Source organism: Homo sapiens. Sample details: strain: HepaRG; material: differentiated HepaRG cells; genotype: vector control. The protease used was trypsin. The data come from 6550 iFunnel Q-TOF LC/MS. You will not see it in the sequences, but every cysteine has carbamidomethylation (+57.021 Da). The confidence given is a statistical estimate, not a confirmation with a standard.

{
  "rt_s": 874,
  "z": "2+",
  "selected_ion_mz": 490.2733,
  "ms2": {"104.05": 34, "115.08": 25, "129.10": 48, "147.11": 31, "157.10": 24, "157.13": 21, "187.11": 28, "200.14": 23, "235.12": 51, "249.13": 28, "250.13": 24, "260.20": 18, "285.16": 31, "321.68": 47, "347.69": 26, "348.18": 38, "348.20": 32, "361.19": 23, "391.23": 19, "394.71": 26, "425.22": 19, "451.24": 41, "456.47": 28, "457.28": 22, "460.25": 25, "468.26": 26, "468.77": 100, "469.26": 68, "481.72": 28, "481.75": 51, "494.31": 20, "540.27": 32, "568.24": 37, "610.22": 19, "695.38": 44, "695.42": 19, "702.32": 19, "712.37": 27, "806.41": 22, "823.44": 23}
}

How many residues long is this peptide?
The peptide is 8 residues long.

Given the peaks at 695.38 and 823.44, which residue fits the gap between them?
Difference 128.06, in line with glutamine (Q) (residue mass 128.06).

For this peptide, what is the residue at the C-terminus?
Lysine, written K.

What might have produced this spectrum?
[Carbamyl]-LQSNPHLK [85%]; none of these [15%]

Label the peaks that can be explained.
| m/z | ion |
|---|---|
| 129.10 | a1 |
| 147.11 | y1 |
| 157.10 | b1 |
| 260.20 | y2 |
| 285.16 | b2 |
| 348.20 | y6++ |
| 494.31 | y4 |
| 695.38 | y6 |
| 702.32 | b6-H2O |
| 806.41 | y7-NH3 |
| 823.44 | y7 |

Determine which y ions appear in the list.
y1, y2, y4, y6 and y7.